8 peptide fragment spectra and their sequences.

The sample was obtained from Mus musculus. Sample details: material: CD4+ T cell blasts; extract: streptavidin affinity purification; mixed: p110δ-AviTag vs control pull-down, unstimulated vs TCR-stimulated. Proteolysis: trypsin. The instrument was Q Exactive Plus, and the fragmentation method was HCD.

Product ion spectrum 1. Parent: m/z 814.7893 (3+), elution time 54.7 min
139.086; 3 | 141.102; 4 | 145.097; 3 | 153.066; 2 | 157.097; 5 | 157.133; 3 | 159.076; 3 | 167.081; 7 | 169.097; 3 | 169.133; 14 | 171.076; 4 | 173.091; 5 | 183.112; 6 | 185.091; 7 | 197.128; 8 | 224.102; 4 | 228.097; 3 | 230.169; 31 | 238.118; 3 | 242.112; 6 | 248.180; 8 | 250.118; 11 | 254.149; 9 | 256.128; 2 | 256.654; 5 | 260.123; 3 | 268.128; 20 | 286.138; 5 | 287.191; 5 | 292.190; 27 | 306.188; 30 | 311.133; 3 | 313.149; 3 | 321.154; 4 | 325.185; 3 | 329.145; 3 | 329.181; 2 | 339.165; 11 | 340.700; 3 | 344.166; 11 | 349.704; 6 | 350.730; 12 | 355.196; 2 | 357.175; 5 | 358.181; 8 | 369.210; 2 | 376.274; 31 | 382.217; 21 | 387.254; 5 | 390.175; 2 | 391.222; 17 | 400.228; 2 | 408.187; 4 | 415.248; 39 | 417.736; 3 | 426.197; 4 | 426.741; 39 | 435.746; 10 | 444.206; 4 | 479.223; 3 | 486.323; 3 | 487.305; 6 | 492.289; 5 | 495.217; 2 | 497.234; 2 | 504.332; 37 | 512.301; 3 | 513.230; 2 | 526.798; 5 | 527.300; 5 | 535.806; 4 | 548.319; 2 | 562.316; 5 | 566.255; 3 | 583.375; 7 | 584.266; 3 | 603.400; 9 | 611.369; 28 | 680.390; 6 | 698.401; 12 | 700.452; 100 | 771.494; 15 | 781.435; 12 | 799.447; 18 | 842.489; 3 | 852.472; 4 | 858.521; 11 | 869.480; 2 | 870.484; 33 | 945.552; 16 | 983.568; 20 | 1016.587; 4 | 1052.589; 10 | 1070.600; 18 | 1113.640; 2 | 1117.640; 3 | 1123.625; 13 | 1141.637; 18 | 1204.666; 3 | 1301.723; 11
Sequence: (+229.16)-GQPVSTAISAPSTASSAPVQK(+229.16) 0.99
Peaks accounted for: 376.274 y1+, 504.332 y2+, 603.400 y3+, 700.452 y4+, 350.730 y4++, 771.494 y5+, 858.521 y6+, 945.552 y7+, 1016.587 y8+, 1117.640 y9+, 1204.666 y10+, 1301.723 y11+, 287.191 b1+, 415.248 b2+, 512.301 b3+, 611.369 b4+, 698.401 b5+, 799.447 b6+, 870.484 b7+, 983.568 b8+, 1070.600 b9+, 1141.637 b10+, 486.323 y2-H2O+, 487.305 y2-NH3+, 680.390 b5-H2O+, 781.435 b6-H2O+, 852.472 b7-H2O+, 1052.589 b9-H2O+, 1123.625 b10-H2O+, 387.254 a2+, 583.375 a4+, 842.489 a7+, 1113.640 a10+, 141.102 internal AP-CO, 145.097 internal TA-CO, 157.097 internal PS-CO, 159.076 internal SA, 167.081 internal PS-H2O, 169.097 internal AP, 169.133 internal PV-CO, 173.091 internal TA, 185.091 internal PS, 197.128 internal PV, 238.118 internal SAP-H2O, 242.112 internal STA-H2O, 256.128 internal SAP, 260.123 internal STA, 268.128 internal PST-H2O, 286.138 internal PST, 325.185 internal QPV, 355.196 internal SAPV, 357.175 internal APST, 369.210 internal ISAP, 444.206 internal PSTAS, 230.169 tag ion

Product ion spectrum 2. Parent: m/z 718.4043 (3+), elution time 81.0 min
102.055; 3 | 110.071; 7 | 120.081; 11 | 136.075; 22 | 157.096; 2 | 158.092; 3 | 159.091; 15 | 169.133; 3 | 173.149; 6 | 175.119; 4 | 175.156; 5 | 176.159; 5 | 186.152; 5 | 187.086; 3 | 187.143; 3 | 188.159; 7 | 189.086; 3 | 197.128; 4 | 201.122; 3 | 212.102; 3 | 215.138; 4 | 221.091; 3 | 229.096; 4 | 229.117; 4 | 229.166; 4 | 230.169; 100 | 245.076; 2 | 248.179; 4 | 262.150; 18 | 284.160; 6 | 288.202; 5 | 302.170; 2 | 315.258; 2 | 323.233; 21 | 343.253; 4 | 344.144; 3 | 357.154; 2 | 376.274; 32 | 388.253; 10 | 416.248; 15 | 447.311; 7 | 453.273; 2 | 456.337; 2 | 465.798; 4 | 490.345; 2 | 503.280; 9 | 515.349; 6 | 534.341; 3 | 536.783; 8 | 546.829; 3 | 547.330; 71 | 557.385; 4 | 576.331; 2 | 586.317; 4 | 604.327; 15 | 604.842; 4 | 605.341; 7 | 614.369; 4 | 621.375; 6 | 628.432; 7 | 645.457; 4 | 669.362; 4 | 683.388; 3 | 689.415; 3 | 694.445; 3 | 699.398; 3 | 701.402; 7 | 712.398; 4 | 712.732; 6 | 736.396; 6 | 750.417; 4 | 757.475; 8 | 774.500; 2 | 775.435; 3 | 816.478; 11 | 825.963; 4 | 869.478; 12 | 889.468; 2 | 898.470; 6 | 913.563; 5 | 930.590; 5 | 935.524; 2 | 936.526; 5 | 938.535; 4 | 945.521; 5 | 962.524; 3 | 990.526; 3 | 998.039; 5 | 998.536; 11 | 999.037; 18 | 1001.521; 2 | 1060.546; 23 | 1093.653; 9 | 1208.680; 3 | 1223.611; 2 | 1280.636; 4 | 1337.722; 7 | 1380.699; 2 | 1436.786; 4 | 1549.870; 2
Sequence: (+229.16)-WSTLVEDYGVELRK(+229.16) 0.99
Peaks accounted for: 376.274 y1+, 645.457 y3+, 323.233 y3++, 774.500 y4+, 930.590 y6+, 465.798 y6++, 1093.653 y7+, 547.330 y7++, 1208.680 y8+, 604.842 y8++, 1337.722 y9+, 669.362 y9++, 1436.786 y10+, 1549.870 y11+, 775.435 y11++, 825.963 y12++, 869.478 y13++, 416.248 b1+, 503.280 b2+, 604.327 b3+, 816.478 b5+, 945.521 b6+, 1060.546 b7+, 1223.611 b8+, 1280.636 b9+, 889.468 b13++, 515.349 y2-NH3+, 628.432 y3-NH3+, 757.475 y4-NH3+, 913.563 y6-NH3+, 586.317 b3-H2O+, 699.398 b4-H2O+, 388.253 a1+, 576.331 a3+, 712.398 p-H2O+++, 712.732 p-NH3+++, 157.096 internal GV, 187.143 internal TL-CO, 189.086 internal ST, 197.128 internal TL-H2O, 201.122 internal VE-CO, 215.138 internal TL, 221.091 internal YG, 229.117 internal VE, 245.076 internal ED, 284.160 internal STL-H2O, 302.170 internal STL, 344.144 internal VED, 102.055 Imm-E, 136.075 Imm-Y, 159.091 Imm-W, 230.169 tag ion

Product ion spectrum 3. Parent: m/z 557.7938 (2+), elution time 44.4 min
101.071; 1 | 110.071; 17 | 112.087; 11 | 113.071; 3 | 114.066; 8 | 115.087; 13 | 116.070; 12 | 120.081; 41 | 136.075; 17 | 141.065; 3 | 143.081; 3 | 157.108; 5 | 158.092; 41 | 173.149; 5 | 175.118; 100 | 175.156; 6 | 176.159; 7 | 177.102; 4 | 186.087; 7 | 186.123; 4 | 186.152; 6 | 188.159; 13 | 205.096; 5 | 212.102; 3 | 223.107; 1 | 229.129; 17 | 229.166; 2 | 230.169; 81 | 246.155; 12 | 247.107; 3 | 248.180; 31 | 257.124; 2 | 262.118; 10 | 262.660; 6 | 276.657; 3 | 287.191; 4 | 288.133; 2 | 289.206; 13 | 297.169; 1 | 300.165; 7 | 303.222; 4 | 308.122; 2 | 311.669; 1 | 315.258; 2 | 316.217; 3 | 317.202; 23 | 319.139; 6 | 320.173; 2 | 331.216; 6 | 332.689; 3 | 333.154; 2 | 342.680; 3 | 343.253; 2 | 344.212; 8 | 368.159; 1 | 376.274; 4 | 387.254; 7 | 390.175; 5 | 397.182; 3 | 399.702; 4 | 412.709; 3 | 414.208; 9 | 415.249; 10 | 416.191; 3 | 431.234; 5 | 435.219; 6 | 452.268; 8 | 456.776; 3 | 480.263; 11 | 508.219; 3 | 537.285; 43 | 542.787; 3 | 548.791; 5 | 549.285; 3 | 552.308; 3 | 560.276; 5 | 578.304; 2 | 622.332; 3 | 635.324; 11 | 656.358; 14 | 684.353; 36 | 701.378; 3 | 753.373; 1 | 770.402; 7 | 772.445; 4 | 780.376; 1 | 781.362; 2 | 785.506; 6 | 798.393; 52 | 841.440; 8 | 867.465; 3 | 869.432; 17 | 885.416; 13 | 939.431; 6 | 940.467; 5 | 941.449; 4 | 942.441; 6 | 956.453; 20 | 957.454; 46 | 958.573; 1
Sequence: (+229.16)-SYGFNAAR 0.99
Peaks accounted for: 175.118 y1+, 246.155 y2+, 431.234 y4+, 578.304 y5+, 635.324 y6+, 399.702 y7++, 317.202 b1+, 480.263 b2+, 537.285 b3+, 684.353 b4+, 798.393 b5+, 869.432 b6+, 940.467 b7+, 157.108 y1-H2O+, 158.092 y1-NH3+, 229.129 y2-NH3+, 300.165 y3-NH3+, 414.208 y4-NH3+, 781.362 b5-NH3+, 289.206 a1+, 452.268 a2+, 656.358 a4+, 770.402 a5+, 841.440 a6+, 548.791 p-H2O++, 549.285 p-NH3++, 115.087 internal AA-CO, 143.081 internal AA, 177.102 internal GF-CO, 186.087 internal NA, 205.096 internal GF, 257.124 internal NAA, 262.118 internal FN, 319.139 internal GFN, 333.154 internal FNA, 368.159 internal YGF, 390.175 internal GFNA, 112.087 Imm-R-NH3, 120.081 Imm-F, 136.075 Imm-Y, 230.169 tag ion

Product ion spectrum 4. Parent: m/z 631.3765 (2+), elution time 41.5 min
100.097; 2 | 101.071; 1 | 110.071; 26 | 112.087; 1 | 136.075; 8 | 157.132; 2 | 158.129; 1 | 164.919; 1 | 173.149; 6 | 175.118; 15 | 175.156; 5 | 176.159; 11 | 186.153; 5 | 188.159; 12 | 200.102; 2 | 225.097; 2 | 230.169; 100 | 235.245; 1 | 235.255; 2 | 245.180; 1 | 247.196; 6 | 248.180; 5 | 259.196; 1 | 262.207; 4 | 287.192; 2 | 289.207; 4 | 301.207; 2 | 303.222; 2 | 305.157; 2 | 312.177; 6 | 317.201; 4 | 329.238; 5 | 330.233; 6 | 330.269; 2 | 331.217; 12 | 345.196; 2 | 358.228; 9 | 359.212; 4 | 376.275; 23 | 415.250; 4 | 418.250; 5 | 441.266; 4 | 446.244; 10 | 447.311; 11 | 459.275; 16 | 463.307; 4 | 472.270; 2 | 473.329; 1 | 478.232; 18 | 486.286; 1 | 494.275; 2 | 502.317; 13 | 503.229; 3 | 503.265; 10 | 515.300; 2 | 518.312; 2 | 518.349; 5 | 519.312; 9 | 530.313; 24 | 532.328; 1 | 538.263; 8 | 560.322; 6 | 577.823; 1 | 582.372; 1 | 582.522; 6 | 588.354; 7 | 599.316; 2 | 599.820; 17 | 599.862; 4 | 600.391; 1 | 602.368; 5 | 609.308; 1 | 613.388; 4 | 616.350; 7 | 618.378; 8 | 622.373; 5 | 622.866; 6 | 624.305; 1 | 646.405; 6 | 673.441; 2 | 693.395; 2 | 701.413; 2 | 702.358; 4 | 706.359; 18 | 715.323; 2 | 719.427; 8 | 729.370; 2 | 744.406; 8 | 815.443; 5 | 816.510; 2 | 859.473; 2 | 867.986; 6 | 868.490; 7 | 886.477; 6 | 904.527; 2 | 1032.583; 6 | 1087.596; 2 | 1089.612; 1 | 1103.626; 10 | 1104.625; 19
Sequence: (+229.16)-SEGIQAAK(+229.16) 0.99
Peaks accounted for: 376.275 y1+, 447.311 y2+, 518.349 y3+, 646.405 y4+, 816.510 y6+, 317.201 b1+, 446.244 b2+, 503.265 b3+, 616.350 b4+, 744.406 b5+, 815.443 b6+, 886.477 b7+, 289.207 a1+, 418.250 a2+, 588.354 a4+, 622.373 p-H2O++, 622.866 p-NH3++, 101.071 Imm-Q, 230.169 tag ion

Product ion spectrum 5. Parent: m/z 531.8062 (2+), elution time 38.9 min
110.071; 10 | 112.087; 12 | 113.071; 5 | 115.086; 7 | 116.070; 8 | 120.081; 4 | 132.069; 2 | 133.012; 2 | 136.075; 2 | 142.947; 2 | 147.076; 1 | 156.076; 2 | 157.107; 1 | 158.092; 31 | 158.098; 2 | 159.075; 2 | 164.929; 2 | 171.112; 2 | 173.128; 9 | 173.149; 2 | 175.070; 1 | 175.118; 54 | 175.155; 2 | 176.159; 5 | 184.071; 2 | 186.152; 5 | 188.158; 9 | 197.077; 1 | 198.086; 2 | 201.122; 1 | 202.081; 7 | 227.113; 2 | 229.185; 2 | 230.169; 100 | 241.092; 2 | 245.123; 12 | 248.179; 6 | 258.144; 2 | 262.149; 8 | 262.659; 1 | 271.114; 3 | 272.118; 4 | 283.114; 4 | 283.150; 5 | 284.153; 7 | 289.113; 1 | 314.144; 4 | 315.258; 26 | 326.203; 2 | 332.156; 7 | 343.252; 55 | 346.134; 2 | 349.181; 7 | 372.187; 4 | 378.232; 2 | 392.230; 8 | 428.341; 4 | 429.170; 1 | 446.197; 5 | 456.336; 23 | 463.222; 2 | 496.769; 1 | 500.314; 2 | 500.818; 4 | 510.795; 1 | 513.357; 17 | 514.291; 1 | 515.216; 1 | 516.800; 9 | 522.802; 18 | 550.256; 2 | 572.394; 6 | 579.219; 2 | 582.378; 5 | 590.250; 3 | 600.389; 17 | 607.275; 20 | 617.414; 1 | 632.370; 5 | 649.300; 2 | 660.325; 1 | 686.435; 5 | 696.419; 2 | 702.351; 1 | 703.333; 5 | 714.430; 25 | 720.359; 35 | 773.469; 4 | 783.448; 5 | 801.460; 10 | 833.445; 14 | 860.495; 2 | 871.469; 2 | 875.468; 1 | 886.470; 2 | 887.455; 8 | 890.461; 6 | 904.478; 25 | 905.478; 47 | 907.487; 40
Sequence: (+229.16)-LLGSNSSR 0.99
Peaks accounted for: 175.118 y1+, 262.149 y2+, 349.181 y3+, 463.222 y4+, 550.256 y5+, 607.275 y6+, 720.359 y7+, 343.252 b1+, 456.336 b2+, 513.357 b3+, 600.389 b4+, 714.430 b5+, 801.460 b6+, 157.107 y1-H2O+, 158.092 y1-NH3+, 245.123 y2-NH3+, 332.156 y3-NH3+, 446.197 y4-NH3+, 590.250 y6-NH3+, 702.351 y7-H2O+, 703.333 y7-NH3+, 582.378 b4-H2O+, 696.419 b5-H2O+, 783.448 b6-H2O+, 871.469 b7-NH3+, 315.258 a1+, 428.341 a2+, 572.394 a4+, 686.435 a5+, 773.469 a6+, 522.802 p-H2O++, 147.076 internal SS-CO, 171.112 internal LG, 175.070 internal SS, 184.071 internal SN-H2O, 202.081 internal SN, 258.144 internal LGS, 289.113 internal SNS, 346.134 internal GSNS, 372.187 internal LGSN, 112.087 Imm-R-NH3, 230.169 tag ion

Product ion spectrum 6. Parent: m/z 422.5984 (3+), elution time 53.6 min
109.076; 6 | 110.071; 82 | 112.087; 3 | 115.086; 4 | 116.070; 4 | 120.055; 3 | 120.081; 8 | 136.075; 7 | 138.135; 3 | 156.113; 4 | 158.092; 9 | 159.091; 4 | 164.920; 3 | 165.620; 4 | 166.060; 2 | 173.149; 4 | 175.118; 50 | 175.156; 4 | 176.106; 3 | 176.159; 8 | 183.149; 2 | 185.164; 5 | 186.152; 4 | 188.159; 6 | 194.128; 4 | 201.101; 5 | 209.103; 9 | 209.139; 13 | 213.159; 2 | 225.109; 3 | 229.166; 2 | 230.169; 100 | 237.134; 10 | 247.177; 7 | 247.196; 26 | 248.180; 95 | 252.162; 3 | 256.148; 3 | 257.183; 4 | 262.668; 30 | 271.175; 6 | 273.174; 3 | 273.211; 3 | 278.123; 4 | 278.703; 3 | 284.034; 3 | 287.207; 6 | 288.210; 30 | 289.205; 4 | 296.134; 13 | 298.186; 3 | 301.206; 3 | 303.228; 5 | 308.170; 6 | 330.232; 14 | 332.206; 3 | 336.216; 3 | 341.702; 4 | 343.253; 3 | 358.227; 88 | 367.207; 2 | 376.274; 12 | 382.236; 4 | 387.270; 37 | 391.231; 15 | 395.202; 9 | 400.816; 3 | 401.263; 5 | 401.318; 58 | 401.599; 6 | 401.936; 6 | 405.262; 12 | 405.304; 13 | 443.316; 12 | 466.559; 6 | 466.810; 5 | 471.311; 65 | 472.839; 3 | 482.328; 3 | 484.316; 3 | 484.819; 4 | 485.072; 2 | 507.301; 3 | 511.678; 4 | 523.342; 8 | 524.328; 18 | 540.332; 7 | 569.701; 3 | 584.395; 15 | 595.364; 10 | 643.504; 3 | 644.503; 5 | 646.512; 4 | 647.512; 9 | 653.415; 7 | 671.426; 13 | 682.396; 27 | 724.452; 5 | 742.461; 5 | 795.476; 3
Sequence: (+229.16)-QLISAHVLR 0.99
Peaks accounted for: 175.118 y1+, 387.270 y3+, 524.328 y4+, 262.668 y4++, 595.364 y5+, 298.186 y5++, 682.396 y6+, 341.702 y6++, 795.476 y7+, 358.227 b1+, 471.311 b2+, 584.395 b3+, 671.426 b4+, 742.461 b5+, 158.092 y1-NH3+, 271.175 y2-NH3+, 507.301 y4-NH3+, 653.415 b4-H2O+, 724.452 b5-H2O+, 330.232 a1+, 443.316 a2+, 185.164 internal VL-CO, 209.103 internal AH, 209.139 internal HV-CO, 213.159 internal VL, 237.134 internal HV, 278.123 internal SAH-H2O, 296.134 internal SAH, 308.170 internal AHV, 395.202 internal SAHV, 110.071 Imm-H, 112.087 Imm-R-NH3, 230.169 tag ion

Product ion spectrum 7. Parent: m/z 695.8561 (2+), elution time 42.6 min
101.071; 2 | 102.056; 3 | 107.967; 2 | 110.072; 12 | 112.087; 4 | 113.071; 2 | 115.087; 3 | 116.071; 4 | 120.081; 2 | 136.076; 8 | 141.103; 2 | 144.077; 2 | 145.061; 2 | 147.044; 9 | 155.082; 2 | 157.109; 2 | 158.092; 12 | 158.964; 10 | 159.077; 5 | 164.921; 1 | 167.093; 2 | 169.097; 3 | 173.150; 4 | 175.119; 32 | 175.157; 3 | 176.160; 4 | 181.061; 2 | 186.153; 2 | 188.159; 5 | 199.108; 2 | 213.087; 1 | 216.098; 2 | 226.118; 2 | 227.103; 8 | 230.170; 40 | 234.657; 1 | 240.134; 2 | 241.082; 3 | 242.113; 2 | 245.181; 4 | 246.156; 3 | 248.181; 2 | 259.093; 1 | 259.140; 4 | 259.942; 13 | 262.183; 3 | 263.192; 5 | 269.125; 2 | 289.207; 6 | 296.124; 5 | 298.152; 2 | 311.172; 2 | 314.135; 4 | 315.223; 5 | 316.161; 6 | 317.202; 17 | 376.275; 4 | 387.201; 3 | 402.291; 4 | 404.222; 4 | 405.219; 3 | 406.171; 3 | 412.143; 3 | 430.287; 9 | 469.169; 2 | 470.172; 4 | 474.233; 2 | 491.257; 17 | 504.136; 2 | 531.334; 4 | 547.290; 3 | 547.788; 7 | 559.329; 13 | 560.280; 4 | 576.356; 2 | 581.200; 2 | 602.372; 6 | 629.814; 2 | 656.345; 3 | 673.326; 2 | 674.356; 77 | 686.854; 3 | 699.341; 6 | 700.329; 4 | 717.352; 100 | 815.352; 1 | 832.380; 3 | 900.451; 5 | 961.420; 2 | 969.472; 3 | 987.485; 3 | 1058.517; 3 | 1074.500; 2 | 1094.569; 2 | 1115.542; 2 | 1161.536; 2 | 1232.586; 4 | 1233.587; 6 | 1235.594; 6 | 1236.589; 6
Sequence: (+229.16)-SLEDPESAGTR 0.90
Peaks accounted for: 175.119 y1+, 404.222 y4+, 491.257 y5+, 717.352 y7+, 832.380 y8+, 961.420 y9+, 1074.500 y10+, 317.202 b1+, 430.287 b2+, 559.329 b3+, 674.356 b4+, 900.451 b6+, 987.485 b7+, 1058.517 b8+, 1115.542 b9+, 157.109 y1-H2O+, 158.092 y1-NH3+, 259.140 y2-NH3+, 316.161 y3-NH3+, 387.201 y4-NH3+, 474.233 y5-NH3+, 699.341 y7-H2O+, 700.329 y7-NH3+, 815.352 y8-NH3+, 656.345 b4-H2O+, 969.472 b7-H2O+, 289.207 a1+, 402.291 a2+, 531.334 a3+, 686.854 p-H2O++, 159.077 internal SA, 199.108 internal PE-CO, 213.087 internal DP, 216.098 internal SAG, 227.103 internal PE, 296.124 internal PES-H2O, 314.135 internal PES, 102.056 Imm-E, 112.087 Imm-R-NH3, 230.170 tag ion

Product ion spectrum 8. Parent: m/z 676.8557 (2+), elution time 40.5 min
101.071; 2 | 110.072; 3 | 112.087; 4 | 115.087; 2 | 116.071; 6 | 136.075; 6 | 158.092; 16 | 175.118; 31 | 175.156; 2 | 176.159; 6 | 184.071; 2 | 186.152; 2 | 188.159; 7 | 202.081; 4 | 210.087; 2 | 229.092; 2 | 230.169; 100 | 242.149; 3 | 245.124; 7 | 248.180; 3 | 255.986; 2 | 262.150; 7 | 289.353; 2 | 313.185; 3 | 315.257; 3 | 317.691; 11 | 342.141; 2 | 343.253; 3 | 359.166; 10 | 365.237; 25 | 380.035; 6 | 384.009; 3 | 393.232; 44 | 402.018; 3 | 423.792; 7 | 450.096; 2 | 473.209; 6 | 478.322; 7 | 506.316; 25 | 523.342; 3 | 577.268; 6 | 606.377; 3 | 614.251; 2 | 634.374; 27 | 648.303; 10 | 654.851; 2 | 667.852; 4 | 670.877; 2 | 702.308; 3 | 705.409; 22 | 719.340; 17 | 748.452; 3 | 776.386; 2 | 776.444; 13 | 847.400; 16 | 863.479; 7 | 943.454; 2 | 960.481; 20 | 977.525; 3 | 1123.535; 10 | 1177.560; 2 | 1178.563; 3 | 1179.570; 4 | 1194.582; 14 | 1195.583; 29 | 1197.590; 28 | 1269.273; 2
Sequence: (+229.16)-YLQAASNNSR 0.99
Peaks accounted for: 175.118 y1+, 262.150 y2+, 577.268 y5+, 648.303 y6+, 719.340 y7+, 847.400 y8+, 960.481 y9+, 393.232 b1+, 506.316 b2+, 634.374 b3+, 705.409 b4+, 776.444 b5+, 863.479 b6+, 977.525 b7+, 158.092 y1-NH3+, 245.124 y2-NH3+, 359.166 y3-NH3+, 473.209 y4-NH3+, 702.308 y7-NH3+, 943.454 y9-NH3+, 365.237 a1+, 478.322 a2+, 606.377 a3+, 748.452 a5+, 667.852 p-H2O++, 184.071 internal SN-H2O, 202.081 internal SN, 229.092 internal NN, 242.149 internal LQ, 313.185 internal LQA, 101.071 Imm-Q, 112.087 Imm-R-NH3, 136.075 Imm-Y, 230.169 tag ion